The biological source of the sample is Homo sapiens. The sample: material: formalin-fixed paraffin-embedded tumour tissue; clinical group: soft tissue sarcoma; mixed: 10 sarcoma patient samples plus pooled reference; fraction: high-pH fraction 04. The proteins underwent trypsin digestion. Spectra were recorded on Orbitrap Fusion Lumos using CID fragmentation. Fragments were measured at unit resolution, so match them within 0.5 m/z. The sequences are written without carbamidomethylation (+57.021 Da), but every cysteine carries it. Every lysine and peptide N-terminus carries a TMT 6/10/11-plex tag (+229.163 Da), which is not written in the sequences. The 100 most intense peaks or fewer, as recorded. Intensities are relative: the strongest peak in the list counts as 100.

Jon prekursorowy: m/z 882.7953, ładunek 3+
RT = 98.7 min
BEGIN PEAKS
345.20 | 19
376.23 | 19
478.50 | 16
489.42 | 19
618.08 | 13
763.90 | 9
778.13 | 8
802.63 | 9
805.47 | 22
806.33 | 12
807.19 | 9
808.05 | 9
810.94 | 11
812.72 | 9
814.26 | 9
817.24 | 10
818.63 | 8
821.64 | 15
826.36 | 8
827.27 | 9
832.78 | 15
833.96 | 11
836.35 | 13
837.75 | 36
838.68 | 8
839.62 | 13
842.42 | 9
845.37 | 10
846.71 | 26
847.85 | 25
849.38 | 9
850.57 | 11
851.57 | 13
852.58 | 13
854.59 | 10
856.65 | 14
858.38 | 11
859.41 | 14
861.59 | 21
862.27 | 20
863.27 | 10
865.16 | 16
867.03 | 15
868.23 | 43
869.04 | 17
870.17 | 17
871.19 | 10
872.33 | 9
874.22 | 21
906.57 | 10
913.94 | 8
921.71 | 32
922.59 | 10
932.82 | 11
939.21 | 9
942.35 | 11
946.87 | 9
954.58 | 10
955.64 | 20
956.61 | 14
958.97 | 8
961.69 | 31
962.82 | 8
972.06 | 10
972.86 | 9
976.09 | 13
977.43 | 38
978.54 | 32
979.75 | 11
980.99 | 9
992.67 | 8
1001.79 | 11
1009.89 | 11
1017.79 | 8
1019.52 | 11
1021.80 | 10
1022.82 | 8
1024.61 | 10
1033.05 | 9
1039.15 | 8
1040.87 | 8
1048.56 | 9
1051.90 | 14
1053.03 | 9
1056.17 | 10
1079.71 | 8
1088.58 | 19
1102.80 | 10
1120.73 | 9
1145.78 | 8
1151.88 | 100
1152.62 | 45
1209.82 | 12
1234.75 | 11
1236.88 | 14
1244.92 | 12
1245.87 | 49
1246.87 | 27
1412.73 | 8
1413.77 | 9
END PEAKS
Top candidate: unknown
Neutral mass: 2645.364 Da